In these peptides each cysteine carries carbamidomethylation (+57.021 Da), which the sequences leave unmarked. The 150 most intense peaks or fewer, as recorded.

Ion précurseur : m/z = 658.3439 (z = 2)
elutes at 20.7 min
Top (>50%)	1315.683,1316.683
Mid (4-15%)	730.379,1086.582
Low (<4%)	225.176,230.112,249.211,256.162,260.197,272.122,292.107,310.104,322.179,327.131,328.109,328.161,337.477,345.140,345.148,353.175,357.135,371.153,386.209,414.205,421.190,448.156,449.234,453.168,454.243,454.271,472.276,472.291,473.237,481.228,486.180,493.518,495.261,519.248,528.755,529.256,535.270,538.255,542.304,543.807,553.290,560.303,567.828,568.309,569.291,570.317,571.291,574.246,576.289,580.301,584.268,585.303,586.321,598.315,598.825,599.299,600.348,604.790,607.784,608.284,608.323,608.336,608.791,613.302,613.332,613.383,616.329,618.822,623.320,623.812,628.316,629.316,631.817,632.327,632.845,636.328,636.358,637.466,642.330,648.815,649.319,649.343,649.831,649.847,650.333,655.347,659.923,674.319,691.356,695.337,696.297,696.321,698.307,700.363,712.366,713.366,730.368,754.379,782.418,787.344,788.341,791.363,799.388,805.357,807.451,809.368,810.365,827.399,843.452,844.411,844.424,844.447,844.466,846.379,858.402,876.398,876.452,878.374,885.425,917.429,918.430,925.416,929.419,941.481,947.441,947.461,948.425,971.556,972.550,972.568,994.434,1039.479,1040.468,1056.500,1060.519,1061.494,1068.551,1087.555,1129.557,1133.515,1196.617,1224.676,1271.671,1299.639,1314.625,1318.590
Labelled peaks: y2 +LK at 260.20 | y4 +PD at 472.28 | y6 +GS at 616.33 | y7 +N at 730.37 | y8 +L at 843.45 | y9 +K at 971.56 | y10 +D at 1086.58 | b2 +TQ at 230.11 | b3 +D at 345.14 | b4 +K at 473.24 | b5 +L at 586.32 | b6 +N at 700.36 | b8 +GS at 844.41 | b9 +P at 941.48 | b10 +D at 1056.50 | b10 2+ at 528.76 | b11 2+ +L at 585.30 | y4-H2O at 454.27 | y6-H2O at 598.32 | y6-NH3 at 599.30 | y7-H2O at 712.37 | y10-H2O at 1068.55 | y10-NH3 2+ at 535.27 | y11-H2O at 1196.62 | y11-H2O 2+ at 598.83 | b3-H2O at 327.13 | b3-NH3 at 328.11 | b5-H2O at 568.31 | b5-NH3 at 569.29 | b8-NH3 at 827.40 | b8-NH3 2+ at 414.21 | b10-NH3 at 1039.48 | b11-H2O 2+ at 576.29 | precursor-H2O 2+ at 649.34 | precursor-NH3 2+ at 649.83 | precursor at 1315.68 | b10 2+ isotope at 529.26 | precursor-H2O 2+ isotope at 649.85 | precursor-NH3 2+ isotope at 650.33 | y7-H2O isotope at 713.37 | y9 isotope at 972.57 | precursor isotope at 1316.68
Candidate: TQDKLNGSPDLK, 99%
Modified residues: none | Calculated mass: 1314.6779 Da | Precursor error: -3.6 ppm | Backbone bonds with an ion: 9 of 11 | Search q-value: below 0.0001 | Measured neutral mass: 1314.673 Da | Residues whose order the peaks leave open: T1-Q2, G7-S8

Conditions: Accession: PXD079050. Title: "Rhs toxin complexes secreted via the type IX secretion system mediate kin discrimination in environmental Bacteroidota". The biological material was derived from Chryseobacterium nematophagum. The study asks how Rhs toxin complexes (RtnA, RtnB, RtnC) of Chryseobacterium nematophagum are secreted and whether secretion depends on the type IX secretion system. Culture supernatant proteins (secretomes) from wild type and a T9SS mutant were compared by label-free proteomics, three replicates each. Recorded for this sample: material: culture supernatant (secreted proteins); genotype: wild type; time: overnight culture; extract: TCA precipitation. The protease here was trypsin. MS instrument: timsTOF HT.